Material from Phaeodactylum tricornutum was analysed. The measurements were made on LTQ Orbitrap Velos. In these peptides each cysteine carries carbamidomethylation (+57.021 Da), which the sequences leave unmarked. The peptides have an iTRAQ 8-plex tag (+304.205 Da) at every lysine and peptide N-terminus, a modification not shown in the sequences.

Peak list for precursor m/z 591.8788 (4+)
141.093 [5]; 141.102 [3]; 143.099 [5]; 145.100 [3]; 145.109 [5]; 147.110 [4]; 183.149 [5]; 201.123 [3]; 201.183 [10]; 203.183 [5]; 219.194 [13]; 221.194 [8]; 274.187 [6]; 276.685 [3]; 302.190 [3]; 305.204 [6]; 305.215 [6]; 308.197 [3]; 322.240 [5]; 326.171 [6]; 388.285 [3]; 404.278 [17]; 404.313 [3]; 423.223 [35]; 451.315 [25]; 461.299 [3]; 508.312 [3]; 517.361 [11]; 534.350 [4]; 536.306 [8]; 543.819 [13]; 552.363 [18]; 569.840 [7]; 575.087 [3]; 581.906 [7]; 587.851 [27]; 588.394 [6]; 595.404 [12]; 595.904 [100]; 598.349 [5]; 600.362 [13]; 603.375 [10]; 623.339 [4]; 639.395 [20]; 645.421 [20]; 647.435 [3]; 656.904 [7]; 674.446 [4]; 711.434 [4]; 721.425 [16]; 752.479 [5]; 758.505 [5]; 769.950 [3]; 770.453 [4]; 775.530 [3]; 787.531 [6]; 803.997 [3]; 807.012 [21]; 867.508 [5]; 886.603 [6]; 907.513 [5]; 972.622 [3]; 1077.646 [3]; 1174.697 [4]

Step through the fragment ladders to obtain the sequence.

Precursor m/z 591.8788 at 4+ works out to 2363.486 Da neutral mass.

y ladder as read from the C-terminus, with water plus a proton (19.018) as the base:
y1 451.315: +432.297 = K(+304.21)
y2 552.363: +101.048 = T
y3 639.395: +87.032 = S
y4 752.479: +113.084 = L/I
y5 867.508: +115.029 = D
y7 1077.646: +210.138 = perhaps L/I + P (order unknown)
y8 1174.697: +97.051 = P
Gap between the last y ion and the whole peptide (MH+): 1189.80 = a gap, not read here

b ladder, starting at 1.007 for a proton, read from the N-terminus:
b1 404.278: +403.271 = V with the terminal +304.21
b2 517.361: +113.083 = L/I
b3 588.394: +71.033 = A
b4 645.421: +57.027 = G
b5 758.505: +113.084 = L/I

Given the precursor mass, the b ion at 758.505 and the y ion at 1174.697 break bonds that are 432.30 apart: K(+304.21)

That gives VLAGLKP[210.138]DLSTK; these steps do not settle the rest. Read L as L or I.

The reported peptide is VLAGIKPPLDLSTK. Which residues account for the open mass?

PL weighs 210.137, for the gap of 210.138.
Peptide mass: 2363.492 Da (calculated).

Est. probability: 99%
Fragment assignments:
  201.12 internal LS
  276.69 y2++
  305.22 tag ion
  308.20 internal PPL
  326.17 internal PLD
  404.28 b1+
  423.22 internal PPLD
  451.32 y1+
  517.36 b2+
  534.35 y2-H2O+
  536.31 internal PPLDL
  552.36 y2+
  587.85 y8++
  588.39 b3+
  595.90 b6++
  623.34 internal PPLDLS
  639.40 y3+
  645.42 b4+
  674.45 internal AGIK
  752.48 y4+
  758.51 b5+
  804.00 y9++
  807.01 b10++
  867.51 y5+
  1077.65 y7+
  1174.70 y8+